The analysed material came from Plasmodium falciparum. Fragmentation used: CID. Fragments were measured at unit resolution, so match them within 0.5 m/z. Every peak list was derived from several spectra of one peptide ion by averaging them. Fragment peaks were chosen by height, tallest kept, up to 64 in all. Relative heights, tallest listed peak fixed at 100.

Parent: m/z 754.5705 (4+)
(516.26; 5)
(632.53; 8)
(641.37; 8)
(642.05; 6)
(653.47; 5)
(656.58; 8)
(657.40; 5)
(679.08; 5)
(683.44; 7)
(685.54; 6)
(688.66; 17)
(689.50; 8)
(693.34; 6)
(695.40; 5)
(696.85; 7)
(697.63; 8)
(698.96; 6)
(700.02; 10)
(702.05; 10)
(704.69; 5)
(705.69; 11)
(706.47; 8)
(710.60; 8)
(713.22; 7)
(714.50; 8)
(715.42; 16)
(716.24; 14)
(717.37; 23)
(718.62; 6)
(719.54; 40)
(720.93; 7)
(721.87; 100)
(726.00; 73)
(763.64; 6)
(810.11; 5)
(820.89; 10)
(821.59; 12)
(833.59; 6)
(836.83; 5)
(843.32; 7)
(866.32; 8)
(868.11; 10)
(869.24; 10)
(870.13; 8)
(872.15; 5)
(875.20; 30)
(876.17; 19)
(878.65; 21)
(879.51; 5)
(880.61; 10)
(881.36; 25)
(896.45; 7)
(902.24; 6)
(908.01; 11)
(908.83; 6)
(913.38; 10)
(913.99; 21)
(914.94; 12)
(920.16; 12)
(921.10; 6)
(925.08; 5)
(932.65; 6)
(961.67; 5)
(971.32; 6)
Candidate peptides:
1. NYNS(ph)NKKETTDDEDEQQDQHLQQK (speculative)
2. NYNSNKKET(ph)TDDEDEQQDQHLQQK (speculative)
3. NYNSNKKETT(ph)DDEDEQQDQHLQQK (speculative)
4. NY(ph)NSNKKETTDDEDEQQDQHLQQK (speculative)
What each peak is under the best match: 878.65 (y14++) | 868.11 (b14++) | 820.89 (y13++) | 641.37 (y10++) | 896.45 (y7) | 696.85 (b12-H3PO4++) | 516.26 (y4)